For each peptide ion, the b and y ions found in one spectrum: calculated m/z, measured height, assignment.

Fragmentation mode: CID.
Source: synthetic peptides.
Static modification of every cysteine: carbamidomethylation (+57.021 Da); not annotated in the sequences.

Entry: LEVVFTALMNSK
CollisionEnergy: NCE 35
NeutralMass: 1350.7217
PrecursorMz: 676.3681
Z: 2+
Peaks
234.145	40 <y2>
243.134	280 <b2>
342.202	260 <b3>
348.188	230 <y3>
441.271	290 <b4>
456.236	20 <y8²⁺>
479.228	390 <y4>
555.305	80 <y10²⁺>
588.339	180 <b5>
592.312	310 <y5>
619.826	80 <y11²⁺>
663.349	270 <y6>
689.387	60 <b6>
760.424	170 <b7>
764.397	410 <y7>
873.508	230 <b8>
911.466	999 <y8>
1004.549	220 <b9>
1010.534	380 <y9>
1109.602	390 <y10>
1118.591	60 <b10>
1205.623	70 <b11>
1238.645	10 <y11>
$$$$

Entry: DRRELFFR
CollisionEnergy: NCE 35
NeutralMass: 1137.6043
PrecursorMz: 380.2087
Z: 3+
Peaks
175.119	190 <y1>
214.622	190 <b3²⁺>
235.132	95 <y3²⁺>
279.143	381 <b4²⁺>
291.674	95 <y4²⁺>
322.187	571 <y2>
335.685	143 <b5²⁺>
409.219	190 <b6²⁺>
434.245	285 <y6²⁺>
469.256	999 <y3>
482.754	666 <b7²⁺>
582.340	381 <y4>
711.382	95 <y5>
$$$$

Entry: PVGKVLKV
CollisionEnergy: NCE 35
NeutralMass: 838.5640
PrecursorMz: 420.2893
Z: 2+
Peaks
197.128	230 <b2>
229.670	10 <y4²⁺>
246.181	70 <y2>
254.150	20 <b3>
322.229	20 <y6²⁺>
359.265	40 <y3>
361.750	999 <b7²⁺>
382.245	60 <b4>
458.334	50 <y4>
481.313	40 <b5>
586.429	20 <y5>
594.397	150 <b6>
643.450	759 <y6>
722.492	40 <b7>
742.519	140 <y7>
$$$$